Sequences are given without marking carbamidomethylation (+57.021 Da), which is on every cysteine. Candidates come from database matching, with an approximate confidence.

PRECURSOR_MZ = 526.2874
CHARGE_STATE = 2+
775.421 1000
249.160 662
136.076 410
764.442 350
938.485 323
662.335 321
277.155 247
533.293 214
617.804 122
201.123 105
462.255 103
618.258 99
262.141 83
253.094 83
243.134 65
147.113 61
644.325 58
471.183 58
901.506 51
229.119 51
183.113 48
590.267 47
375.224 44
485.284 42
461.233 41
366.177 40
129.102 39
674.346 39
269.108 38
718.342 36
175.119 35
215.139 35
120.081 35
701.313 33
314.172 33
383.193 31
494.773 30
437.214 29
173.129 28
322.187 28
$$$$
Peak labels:
* 147.113 = y1 +K
* 262.141 = y2 +D
* 375.224 = y3 +L
* 462.255 = y4 +S
* 533.293 = y5 +A
* 662.335 = y6 +E
* 775.421 = y7 +L
* 938.485 = y8 +Y
* 277.155 = b2 +LY
* 129.102 = y1-H2O
* 644.325 = y6-H2O
* 461.233 = y8-NH3^2
* 249.160 = a2
* 173.129 = int SL-CO
* 183.113 = int SL-H2O
* 201.123 = int SL
* 215.139 = int LE-CO
* 229.119 = int LD
* 243.134 = int LE
* 314.172 = int LEA
* 136.076 = immonium Y
Assignment: LYLEASLDK
Match probability: 99%
PTMs: none
Error: +0.5 ppm
Measured neutral mass: 1050.560 Da
Residues the ladder does not order: none

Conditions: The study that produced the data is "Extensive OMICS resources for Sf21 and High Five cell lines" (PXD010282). The study covers Spodoptera frugiperda and Trichoplusia ni. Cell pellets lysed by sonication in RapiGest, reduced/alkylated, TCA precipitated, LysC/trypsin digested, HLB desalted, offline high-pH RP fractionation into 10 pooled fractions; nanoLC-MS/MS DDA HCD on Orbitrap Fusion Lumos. The sample: strain: High Five; material: cells; extract: tryptic peptides, high pH reversed-phase prefractionated; method: MaxQuant Andromeda peak list, HCD FTMS. Protein cleavage by trypsin. Note that fragments of known charge are reported as if singly charged.